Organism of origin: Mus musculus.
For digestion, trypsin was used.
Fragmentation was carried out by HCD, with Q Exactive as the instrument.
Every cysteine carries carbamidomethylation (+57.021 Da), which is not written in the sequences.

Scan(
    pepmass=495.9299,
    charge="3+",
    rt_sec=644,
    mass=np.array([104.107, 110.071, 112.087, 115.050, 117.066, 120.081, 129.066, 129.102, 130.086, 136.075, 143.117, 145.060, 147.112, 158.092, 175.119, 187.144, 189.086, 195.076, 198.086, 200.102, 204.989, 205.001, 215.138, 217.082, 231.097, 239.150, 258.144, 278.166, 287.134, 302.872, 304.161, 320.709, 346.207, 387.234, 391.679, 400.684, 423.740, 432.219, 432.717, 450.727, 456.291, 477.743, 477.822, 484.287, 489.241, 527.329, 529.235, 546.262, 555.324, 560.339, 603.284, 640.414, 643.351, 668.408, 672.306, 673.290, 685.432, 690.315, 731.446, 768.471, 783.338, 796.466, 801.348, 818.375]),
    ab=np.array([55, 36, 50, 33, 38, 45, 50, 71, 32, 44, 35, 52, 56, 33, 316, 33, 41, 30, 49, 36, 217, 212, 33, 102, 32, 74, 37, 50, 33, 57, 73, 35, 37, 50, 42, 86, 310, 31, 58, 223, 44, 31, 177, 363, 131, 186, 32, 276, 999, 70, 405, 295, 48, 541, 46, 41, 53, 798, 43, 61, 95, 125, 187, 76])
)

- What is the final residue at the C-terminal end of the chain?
  That is arginine (R).

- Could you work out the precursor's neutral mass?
  1484.768 Da, calculated as (m/z − 1.00728) × 3.

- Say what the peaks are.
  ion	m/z
imm(R-NH3)	112.087
internal GG	115.050
internal SG-CO	117.066
b2-NH3(2+)	120.081
internal SG	145.060
y1-NH3	158.092
y1	175.119
b2-NH3	239.150
b5(2+)	278.166
y2-NH3	287.134
y2	304.161
y8-H2O(2+)	400.684
y3	432.219
a4	456.291
b4	484.287
y4	489.241
a5	527.329
y5-NH3	529.235
y5	546.262
b5	555.324
y6	603.284
a6	640.414
b6	668.408
y7-H2O	672.306
y7-NH3	673.290
y7	690.315
a7	768.471
b7	796.466
y8-NH3	801.348
y8	818.375

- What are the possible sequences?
  VRVEALQSGGGQER (0.99)

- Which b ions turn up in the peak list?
  b4, b5, b6 and b7.